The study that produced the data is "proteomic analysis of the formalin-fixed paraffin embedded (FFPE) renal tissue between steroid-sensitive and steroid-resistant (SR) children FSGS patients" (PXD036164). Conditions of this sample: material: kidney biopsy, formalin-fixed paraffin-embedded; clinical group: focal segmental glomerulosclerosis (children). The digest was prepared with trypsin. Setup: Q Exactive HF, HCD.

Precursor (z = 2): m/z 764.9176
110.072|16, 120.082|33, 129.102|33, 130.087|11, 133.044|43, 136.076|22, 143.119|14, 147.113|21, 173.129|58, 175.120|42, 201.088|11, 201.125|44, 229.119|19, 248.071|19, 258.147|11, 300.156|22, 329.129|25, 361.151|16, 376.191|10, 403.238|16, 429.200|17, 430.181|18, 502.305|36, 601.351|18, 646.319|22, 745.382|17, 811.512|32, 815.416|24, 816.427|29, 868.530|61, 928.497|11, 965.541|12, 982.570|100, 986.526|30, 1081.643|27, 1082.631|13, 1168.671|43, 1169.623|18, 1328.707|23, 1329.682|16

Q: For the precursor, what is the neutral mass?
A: Neutral mass = 2 × (m/z − 1.00728) = 1527.821 Da.

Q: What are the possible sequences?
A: TVC(+57.02)SVNGPLVVLDR - very strong

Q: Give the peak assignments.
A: 133.04 [C(cam) immonium], 173.13 [a2], 175.12 [y1], 201.13 [b2], 229.12 [internal LD], 248.07 [internal C(+57.02)S], 361.15 [b3], 403.24 [y3], 430.18 [b4-H2O], 502.31 [y4], 811.51 [y7], 868.53 [y8], 965.54 [y9-NH3], 982.57 [y9], 1081.64 [y10], 1168.67 [y11], 1328.71 [y12]

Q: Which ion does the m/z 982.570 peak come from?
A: That peak, m/z 982.570, is y9: the last 9 residues (NGPLVVLDR), charge 1+.

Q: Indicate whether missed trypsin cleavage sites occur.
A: Missed sites: 0.

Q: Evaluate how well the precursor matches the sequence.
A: theoretical_mz=764.9112; error=+8.3 ppm.